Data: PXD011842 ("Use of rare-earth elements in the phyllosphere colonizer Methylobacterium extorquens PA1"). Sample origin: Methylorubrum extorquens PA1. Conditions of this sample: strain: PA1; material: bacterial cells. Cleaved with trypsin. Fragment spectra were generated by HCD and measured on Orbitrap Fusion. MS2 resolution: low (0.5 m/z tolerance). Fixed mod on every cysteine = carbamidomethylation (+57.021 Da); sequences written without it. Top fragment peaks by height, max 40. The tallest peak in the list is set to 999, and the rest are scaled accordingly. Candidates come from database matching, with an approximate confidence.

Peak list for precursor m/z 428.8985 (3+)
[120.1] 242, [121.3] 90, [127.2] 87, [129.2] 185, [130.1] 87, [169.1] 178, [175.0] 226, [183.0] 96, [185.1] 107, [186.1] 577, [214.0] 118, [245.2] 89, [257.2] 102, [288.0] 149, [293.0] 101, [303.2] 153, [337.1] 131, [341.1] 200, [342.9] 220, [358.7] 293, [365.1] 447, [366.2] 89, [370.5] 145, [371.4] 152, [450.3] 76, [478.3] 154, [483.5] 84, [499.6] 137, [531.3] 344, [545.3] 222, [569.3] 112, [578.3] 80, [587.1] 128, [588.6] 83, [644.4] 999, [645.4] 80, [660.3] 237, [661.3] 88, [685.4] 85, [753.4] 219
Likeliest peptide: RAHLFDLEQR
ID confidence: firm
Molecular formula: C56H89N19O16; Monoisotopic mass: 1283.6735 Da; Precursor mass error: +0.2 ppm; Bonds covered: 6 of 9; Measured neutral mass: 1283.674 Da; Order not fixed by the main ion series: R1-H3, L7-E8
Fragment assignments:
[120.1] 242 "immonium F", [121.3] 90 "?", [127.2] 87 "?", [129.2] 185 "a(1)", [130.1] 87 "?", [169.1] 178 "?", [175.0] 226 "y(1)", [183.0] 96 "?", [185.1] 107 "?", [186.1] 577 "?", [214.0] 118 "?", [245.2] 89 "?", [257.2] 102 "?", [288.0] 149 "?", [293.0] 101 "?", [303.2] 153 "y(2)", [337.1] 131 "?", [341.1] 200 "?", [342.9] 220 "?", [358.7] 293 "?", [365.1] 447 "b(3)", [366.2] 89 "b(3) iso1", [370.5] 145 "?", [371.4] 152 "?", [450.3] 76 "a(4)", [478.3] 154 "b(4)", [483.5] 84 "?", [499.6] 137 "?", [531.3] 344 "?", [545.3] 222 "y(4)", [569.3] 112 "?", [578.3] 80 "?", [587.1] 128 "?", [588.6] 83 "?", [644.4] 999 "?", [645.4] 80 "?", [660.3] 237 "y(5)", [661.3] 88 "y(5) iso1", [685.4] 85 "?", [753.4] 219 "?"